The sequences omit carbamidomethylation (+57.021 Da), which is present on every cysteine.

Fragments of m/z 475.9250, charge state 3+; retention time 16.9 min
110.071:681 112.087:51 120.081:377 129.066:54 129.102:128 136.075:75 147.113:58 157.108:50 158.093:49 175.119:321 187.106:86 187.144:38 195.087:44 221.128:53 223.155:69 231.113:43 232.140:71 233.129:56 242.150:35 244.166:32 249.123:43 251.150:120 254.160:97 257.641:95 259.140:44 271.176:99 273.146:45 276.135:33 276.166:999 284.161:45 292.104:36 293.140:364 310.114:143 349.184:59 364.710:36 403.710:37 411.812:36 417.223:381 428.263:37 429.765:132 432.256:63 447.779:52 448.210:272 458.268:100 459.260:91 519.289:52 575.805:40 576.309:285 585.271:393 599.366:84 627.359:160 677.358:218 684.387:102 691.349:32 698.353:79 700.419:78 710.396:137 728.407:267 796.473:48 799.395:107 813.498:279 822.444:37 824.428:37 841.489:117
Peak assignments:
175.119  y1
276.166  y2
448.210  y4
585.271  y5
293.140  y5++
698.353  y6
254.160  b2
417.223  b3
257.641  b4++
627.359  b5
728.407  b6
364.710  b6++
841.489  b7
575.805  b10++
157.108  y1-H2O
158.093  y1-NH3
259.140  y2-NH3
710.396  b6-H2O
599.366  a5
813.498  a7
195.087  int HG
223.155  int IH-CO
251.150  int IH
310.114  int HGD
110.071  immonium H
112.087  immonium R-NH3
136.075  immonium Y
Assignment: RPYPITIHGDTR
Match confidence: 99%
Mods: none; Molecular formula: C63H100N20O18; Precursor error: +0.5 ppm

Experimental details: The protease used was trypsin. Setup: Q Exactive, HCD.